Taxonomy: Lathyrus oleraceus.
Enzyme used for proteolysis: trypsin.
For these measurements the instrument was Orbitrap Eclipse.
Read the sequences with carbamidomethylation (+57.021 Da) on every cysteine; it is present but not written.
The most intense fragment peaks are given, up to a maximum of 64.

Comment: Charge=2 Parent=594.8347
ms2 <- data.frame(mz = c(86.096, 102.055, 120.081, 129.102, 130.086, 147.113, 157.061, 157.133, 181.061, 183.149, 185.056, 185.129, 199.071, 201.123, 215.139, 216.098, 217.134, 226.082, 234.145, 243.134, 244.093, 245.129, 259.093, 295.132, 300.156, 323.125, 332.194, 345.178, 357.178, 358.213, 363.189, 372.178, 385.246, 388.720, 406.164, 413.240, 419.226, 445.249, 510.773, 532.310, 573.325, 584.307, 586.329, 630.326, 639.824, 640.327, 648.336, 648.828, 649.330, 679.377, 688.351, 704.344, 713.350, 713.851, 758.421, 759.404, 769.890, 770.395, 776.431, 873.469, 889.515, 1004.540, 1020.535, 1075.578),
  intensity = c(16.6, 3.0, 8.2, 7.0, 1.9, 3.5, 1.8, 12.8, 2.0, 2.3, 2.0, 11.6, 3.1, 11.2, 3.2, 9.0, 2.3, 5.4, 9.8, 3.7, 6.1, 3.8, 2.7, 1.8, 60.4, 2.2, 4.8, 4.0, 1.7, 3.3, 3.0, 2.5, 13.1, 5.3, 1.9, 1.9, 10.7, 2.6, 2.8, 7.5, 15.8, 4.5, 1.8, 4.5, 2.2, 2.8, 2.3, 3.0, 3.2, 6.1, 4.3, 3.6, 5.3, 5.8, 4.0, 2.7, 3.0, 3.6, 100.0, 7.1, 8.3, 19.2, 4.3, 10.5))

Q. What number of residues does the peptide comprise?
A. The peptide is 11 residues long.

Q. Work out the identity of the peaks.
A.
y7 776.431
b3 300.156
y9 1004.540
L/I immonium 86.096
a4 385.246
a2 157.133
b2 185.129
int LS 201.123
y4 419.226
y10 1075.578
y8 889.515
F immonium 120.081
y5 532.310
y1-H2O 129.102
y6 679.377
y7^2+ 388.720
y3 332.194
int PFLSGQ 630.326
y7-H2O 758.421
int PF 245.129
y1 147.113
int IPF 358.213
y7-NH3 759.404
int PF-CO 217.134
y1-NH3 130.086
b4 413.240

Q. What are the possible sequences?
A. IADIPFLSGQK
Match confidence: high, 99%

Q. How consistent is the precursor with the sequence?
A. The mass error is -0.1 ppm, as the calculated m/z is 594.8348.

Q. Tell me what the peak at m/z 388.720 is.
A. That's y7^2+ at m/z 388.720, in other words the last 7 residues (PFLSGQK), charge 2+.

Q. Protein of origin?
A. Calnexin homolog (KIW84_051818, A0A9D4WNC7, Pisum sativum), residues 455 to 465.

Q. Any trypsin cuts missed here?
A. It has none.